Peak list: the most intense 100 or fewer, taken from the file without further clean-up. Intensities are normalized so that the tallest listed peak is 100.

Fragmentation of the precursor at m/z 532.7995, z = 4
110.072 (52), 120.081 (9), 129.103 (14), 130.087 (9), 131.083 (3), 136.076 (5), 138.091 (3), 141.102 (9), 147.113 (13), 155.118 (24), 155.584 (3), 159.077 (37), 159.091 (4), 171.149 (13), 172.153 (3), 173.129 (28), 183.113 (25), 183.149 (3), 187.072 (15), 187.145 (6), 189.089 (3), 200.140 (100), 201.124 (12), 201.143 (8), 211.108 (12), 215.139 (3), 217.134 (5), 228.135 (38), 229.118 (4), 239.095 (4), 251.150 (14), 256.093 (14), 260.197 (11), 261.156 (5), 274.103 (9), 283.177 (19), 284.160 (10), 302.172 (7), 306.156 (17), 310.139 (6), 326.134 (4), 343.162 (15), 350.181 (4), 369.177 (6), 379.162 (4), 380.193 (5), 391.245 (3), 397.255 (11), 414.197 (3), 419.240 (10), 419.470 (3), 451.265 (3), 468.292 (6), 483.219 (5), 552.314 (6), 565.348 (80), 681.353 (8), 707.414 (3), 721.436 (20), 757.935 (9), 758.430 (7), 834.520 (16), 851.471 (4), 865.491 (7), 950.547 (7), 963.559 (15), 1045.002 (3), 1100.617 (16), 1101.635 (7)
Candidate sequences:
1. NLDASITSIIHEIGVPAHIK 99%
Calculated mass: 2127.1688 Da
Error: +0.0 ppm
Protein match: Stage 0 sporulation protein A (spo0A, P06534)
Residues: 152-171
Species: Bacillus subtilis
Measured neutral mass: 2127.169 Da
Residues whose order the peaks leave open: N1-L2, S5-I6, S8-I10, G14-V15
What each peak is: immonium H (110.07) | y_1-H2O+ (129.10) | y_1-NH3+ (130.09) | int AS-CO (131.08) | y_1+ (147.11) | int AS (159.08) | int SI-CO (173.13) | int SI-H2O (183.11) | int DA (187.07) | int IT-CO (187.15) | int TS (189.09) | a_2+ (200.14) | int SI (201.12) | a_2+ iso1 (201.14) | b_2-NH3+ (211.11) | int IT (215.14) | b_2+ (228.14) | int LD (229.12) | int IH (251.15) | int DAS-H2O (256.09) | y_2+ (260.20) | int DAS (274.10) | y_5++ (283.18) | int SIT-H2O (284.16) | int SIT (302.17) | int PAH (306.16) | b_3-NH3+ (326.13) | b_3+ (343.16) | int IHE (380.19) | y_3+ (397.26) | b_4+ (414.20) | int PAHI (419.24) | y_4-NH3+ (451.27) | y_4+ (468.29) | b_5-H2O+ (483.22) | y_5+ (565.35) | y_13++ (707.41) | y_7+ (721.44) | y_14++ (757.94) | y_14++ iso1 (758.43) | y_8+ (834.52) | y_9+ (963.56) | y_10+ (1100.62)

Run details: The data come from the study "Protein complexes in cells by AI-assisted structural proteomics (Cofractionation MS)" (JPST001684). Sample species: Bacillus subtilis subsp. subtilis str. 168. Sample conditions: strain: 168. Enzyme used for proteolysis: trypsin. Acquisition instrument: Q Exactive.